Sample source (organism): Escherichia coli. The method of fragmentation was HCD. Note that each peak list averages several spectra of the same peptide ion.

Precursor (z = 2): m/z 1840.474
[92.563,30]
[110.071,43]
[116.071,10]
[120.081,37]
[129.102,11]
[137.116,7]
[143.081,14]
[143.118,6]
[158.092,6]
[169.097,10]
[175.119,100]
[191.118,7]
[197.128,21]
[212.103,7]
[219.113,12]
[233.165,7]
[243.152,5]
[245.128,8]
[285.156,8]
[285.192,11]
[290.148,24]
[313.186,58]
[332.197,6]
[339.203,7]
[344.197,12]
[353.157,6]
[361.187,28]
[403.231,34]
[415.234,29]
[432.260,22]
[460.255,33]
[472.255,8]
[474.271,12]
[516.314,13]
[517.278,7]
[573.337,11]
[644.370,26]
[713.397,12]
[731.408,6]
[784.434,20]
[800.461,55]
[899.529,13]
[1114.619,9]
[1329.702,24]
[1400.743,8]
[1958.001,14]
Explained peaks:
110.071 immonium H
120.081 immonium F
143.081 b2
158.092 y1-NH3
175.119 y1
191.118 internal AF-CO
219.113 internal AF
285.156 internal GVQ
285.192 a4
290.148 y2
313.186 b4
332.197 internal AFL
353.157 internal HTN
403.231 y3
432.260 a5
460.255 b5
516.314 y4
573.337 b6
644.370 y5
713.397 b8-H2O
731.408 b8
784.434 b9-H2O
800.461 y7
899.529 y8
1114.619 y10
1329.702 y13
1400.743 y14
Match: AAVAFLGTAIDAGHTNVLALQSSAAGSATNVGVQILDR
Estimated confidence: 90%
Molecular formula: C159H263N47O53 | Bonds covered: 15 of 37 | Taxon: Escherichia coli | Order not fixed by the main ion series: V3-A4, G7-T8, A9-A24, G26-A28, T29-N30, G32-V33